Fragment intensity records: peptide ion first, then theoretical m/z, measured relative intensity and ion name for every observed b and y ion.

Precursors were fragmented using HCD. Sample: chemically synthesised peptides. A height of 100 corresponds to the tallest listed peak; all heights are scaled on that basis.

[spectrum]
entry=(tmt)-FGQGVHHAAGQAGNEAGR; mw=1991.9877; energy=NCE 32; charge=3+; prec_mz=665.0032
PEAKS
- [303.178,19] y3
- [428.237,50] b6^2
- [496.767,94] b7^2
- [532.285,100] b8^2
- [567.804,56] b9^2
- [569.771,88] y12^2
- [596.315,19] b10^2
- [603.284,19] y6
- [619.340,19] b4
- [638.300,19] y13^2
- [660.344,19] b11^2
- [674.322,25] y7
- [695.862,12] b12^2
- [718.409,56] b5
- [781.395,6] b14^2
- [802.380,6] y8
- [855.467,94] b6
- [859.402,62] y9
- [930.439,88] y10
- [1001.476,88] y11
- [1138.535,19] y12

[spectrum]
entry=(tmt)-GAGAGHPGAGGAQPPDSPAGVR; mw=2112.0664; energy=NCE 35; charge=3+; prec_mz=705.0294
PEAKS
- [175.119,26] y1
- [287.192,3] b1
- [331.209,2] y3
- [340.688,23] b6^2
- [358.229,6] b2
- [389.214,2] b7^2
- [399.709,5] y8^2
- [415.250,6] b3
- [417.725,24] b8^2
- [448.235,14] y9^2
- [453.243,11] b9^2
- [481.754,12] b10^2
- [486.287,21] b4
- [499.299,9] y5
- [510.265,33] b11^2
- [543.309,67] b5
- [545.783,22] b12^2
- [586.331,65] y6
- [609.812,22] b13^2
- [680.368,72] b6
- [701.358,11] y7
- [717.360,9] y16^2
- [798.410,32] y8
- [895.463,100] y9
- [1023.522,10] y10
- [1090.559,4] b12
- [1094.559,5] y11
- [1151.580,10] y12
- [1208.602,17] y13
- [1218.618,7] b13
- [1279.639,6] y14
- [1336.660,11] y15
- [1433.713,11] y16

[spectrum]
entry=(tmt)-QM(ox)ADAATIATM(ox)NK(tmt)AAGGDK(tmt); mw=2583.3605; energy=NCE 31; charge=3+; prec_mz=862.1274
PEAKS
- [358.229,25] b1
- [376.276,100] y1
- [605.346,25] y4
- [676.383,25] y5
- [691.328,25] b4
- [747.420,25] y6
- [947.527,50] y15^2
- [1105.053,50] b18^2
- [1114.077,25] y18^2

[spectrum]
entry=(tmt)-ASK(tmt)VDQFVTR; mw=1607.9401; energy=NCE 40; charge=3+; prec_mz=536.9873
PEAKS
- [175.119,51] y1
- [276.167,8] y2
- [301.207,11] b1
- [373.252,10] b3^2
- [375.235,4] y3
- [388.239,5] b2
- [422.786,9] b4^2
- [480.300,100] b5^2
- [522.303,11] y4
- [544.329,67] b6^2
- [611.361,5] y8^2
- [617.863,40] b7^2
- [650.362,59] y5
- [654.877,11] y9^2
- [667.398,9] b8^2
- [717.922,15] b9^2
- [765.389,10] y6
- [864.457,7] y7
- [959.593,2] b5
- [1234.720,2] b7

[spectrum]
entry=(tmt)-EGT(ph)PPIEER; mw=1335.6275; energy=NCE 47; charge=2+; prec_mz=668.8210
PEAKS
- [175.119,100] y1
- [304.162,91] y2
- [359.213,51] b1
- [416.234,38] b2
- [433.204,9] y3
- [546.288,5] y4
- [643.341,15] y5
- [740.394,70] y6

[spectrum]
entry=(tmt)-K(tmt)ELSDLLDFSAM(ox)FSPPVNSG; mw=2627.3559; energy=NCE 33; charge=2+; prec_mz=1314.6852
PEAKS
- [277.114,2] y3
- [473.235,8] y5
- [570.288,100] y6
- [587.428,3] b1
- [657.320,5] y7
- [716.471,3] b2
- [803.958,7] b10^2
- [829.555,3] b3
- [839.477,10] b11^2
- [912.995,13] b12^2
- [916.587,2] b4
- [986.529,4] b13^2
- [1030.045,6] b14^2
- [1031.614,11] b5
- [1144.698,4] b6
- [1257.782,5] b7
- [1372.809,12] b8
- [1519.877,3] b9
- [1606.909,2] b10
- [1677.946,1] b11

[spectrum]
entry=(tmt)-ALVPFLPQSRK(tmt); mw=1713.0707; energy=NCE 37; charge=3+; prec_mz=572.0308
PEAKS
- [301.207,33] b1
- [310.208,4] y3^2
- [376.276,19] y1
- [414.291,39] b2
- [422.764,20] y5^2
- [479.306,5] y6^2
- [513.360,100] b3
- [552.840,2] y7^2
- [601.366,96] y8^2
- [610.413,2] b4
- [619.409,2] y3
- [650.901,23] y9^2
- [669.908,5] b10^2
- [707.443,16] y10^2
- [747.467,2] y4
- [757.481,45] b5
- [844.520,29] y5
- [870.565,19] b6
- [957.604,4] y6
- [1104.673,4] y7
- [1201.725,46] y8
- [1300.794,2] y9

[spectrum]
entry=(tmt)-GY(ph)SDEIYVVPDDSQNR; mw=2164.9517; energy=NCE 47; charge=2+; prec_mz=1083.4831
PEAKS
- [175.119,56] y1
- [287.192,38] b1
- [289.162,14] y2
- [417.220,6] y3
- [504.252,98] y4
- [530.221,16] b2
- [617.253,7] b3
- [619.279,41] y5
- [732.280,100] b4
- [734.306,3] y6
- [831.359,17] y7
- [861.323,66] b5
- [930.428,4] y8
- [974.407,25] b6
- [1029.496,5] y9
- [1137.470,10] b7
- [1192.559,3] y10